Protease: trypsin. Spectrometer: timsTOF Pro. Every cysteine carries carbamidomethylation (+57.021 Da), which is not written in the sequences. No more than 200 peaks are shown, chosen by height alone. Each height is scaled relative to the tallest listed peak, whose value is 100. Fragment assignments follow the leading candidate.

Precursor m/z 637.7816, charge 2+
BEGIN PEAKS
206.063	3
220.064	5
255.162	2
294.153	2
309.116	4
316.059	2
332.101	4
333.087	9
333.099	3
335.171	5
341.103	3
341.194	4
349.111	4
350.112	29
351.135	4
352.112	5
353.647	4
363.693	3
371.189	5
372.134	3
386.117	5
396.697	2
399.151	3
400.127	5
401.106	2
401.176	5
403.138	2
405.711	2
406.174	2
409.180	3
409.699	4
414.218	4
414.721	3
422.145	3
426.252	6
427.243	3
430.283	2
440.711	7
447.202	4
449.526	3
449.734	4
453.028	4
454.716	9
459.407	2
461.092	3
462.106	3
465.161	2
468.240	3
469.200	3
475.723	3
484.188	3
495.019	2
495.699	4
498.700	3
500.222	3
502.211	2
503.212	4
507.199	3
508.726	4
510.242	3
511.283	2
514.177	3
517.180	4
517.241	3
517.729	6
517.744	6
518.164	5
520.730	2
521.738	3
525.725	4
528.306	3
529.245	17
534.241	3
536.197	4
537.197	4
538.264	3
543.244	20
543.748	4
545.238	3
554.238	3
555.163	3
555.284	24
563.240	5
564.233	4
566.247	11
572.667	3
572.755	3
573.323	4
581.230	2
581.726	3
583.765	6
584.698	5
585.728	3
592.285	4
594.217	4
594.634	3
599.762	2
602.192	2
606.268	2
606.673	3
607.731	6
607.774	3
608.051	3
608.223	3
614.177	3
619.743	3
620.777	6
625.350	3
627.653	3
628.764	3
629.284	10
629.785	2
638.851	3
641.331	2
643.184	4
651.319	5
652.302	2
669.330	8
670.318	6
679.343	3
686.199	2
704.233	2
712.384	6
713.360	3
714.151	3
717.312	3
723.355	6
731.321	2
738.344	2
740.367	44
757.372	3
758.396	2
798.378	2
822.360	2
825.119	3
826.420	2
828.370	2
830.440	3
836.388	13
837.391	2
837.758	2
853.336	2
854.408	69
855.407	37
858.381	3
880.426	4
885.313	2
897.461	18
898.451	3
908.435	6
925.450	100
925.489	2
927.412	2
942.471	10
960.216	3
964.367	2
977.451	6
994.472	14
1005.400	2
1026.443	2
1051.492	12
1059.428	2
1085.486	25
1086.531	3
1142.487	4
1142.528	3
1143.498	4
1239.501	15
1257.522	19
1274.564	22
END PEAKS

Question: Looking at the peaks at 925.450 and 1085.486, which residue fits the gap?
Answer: Observed 160.036, residue mass 160.031, matched to cysteine (C) with carbamidomethylation.

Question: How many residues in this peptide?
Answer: Number of residues: 12.

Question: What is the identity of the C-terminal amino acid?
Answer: Asparagine [N].

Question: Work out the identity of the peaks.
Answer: 350.112 [y3]; 426.252 [b4]; 555.284 [b5]; 669.330 [b6]; 335.171 [b6(2+)]; 740.367 [b7]; 854.408 [b8]; 925.450 [b9]; 1085.486 [b10]; 543.244 [b10(2+)]; 1142.487 [b11]; 332.101 [y3-H2O]; 333.087 [y3-NH3]; 403.138 [y4-H2O]; 518.164 [y5-NH3]; 538.264 [b5-NH3]; 651.319 [b6-H2O]; 652.302 [b6-NH3]; 723.355 [b7-NH3]; 836.388 [b8-H2O]; 908.435 [b9-NH3]; 454.716 [b9-NH3(2+)]; 534.241 [b10-H2O(2+)]; 563.240 [b11-NH3(2+)]; 641.331 [a6]; 826.420 [a8]; 628.764 [precursor-H2O(2+)]; 543.748 [b10(2+) isotope]; 837.391 [b8-H2O isotope]; 855.407 [b8 isotope]; 1143.498 [b11 isotope]

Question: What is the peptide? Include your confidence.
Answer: RPTAENANACGN - 99%

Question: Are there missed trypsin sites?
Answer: There are none.